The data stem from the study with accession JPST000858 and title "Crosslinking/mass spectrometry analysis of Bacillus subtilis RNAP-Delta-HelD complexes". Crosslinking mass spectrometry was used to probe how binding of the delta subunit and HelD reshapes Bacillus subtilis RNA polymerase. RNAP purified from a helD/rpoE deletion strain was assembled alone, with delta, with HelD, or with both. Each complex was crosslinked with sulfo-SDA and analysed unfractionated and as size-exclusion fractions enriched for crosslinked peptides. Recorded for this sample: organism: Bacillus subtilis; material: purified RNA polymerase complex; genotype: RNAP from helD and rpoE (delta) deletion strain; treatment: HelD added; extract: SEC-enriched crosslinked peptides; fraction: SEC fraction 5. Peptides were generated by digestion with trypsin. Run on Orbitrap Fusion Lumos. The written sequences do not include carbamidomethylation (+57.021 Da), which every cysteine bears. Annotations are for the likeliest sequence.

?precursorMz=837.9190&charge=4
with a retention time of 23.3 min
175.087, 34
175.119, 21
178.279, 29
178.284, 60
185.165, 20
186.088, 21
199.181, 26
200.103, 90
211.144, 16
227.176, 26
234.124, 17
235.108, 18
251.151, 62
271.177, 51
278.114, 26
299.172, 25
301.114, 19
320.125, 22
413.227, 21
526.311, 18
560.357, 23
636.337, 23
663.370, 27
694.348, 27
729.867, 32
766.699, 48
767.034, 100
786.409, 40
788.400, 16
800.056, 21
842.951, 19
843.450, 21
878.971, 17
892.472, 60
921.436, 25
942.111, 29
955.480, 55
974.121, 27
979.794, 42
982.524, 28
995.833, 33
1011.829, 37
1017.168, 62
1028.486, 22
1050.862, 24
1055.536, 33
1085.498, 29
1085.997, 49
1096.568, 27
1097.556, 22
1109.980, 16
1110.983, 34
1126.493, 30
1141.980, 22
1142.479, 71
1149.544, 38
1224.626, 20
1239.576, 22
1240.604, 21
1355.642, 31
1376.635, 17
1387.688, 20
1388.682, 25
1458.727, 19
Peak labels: 175.119 -> y(1), 413.227 -> y(3), 526.311 -> y(4), 663.370 -> y(5), 982.524 -> y(8), 1096.568 -> y(9), 1224.626 -> y(10), 1387.688 -> y(11), 694.348 -> y(11)²⁺, 1458.727 -> y(12), 729.867 -> y(12)²⁺, 786.409 -> y(13)²⁺, 842.951 -> y(14)²⁺, 1388.682 -> y(24)-NH3²⁺, 843.450 -> y(14)²⁺+i
Candidates:
- KGAIGEGM[Oxidation]VFKDTNEALLAYQNGYVHLHTR 45%
- KGAIGEGM[Oxidation]VFKDTNEALIAYQNGYVHLHTR 45%
Leucine and isoleucine cannot be told apart here.
Neutral mass: 3347.647 Da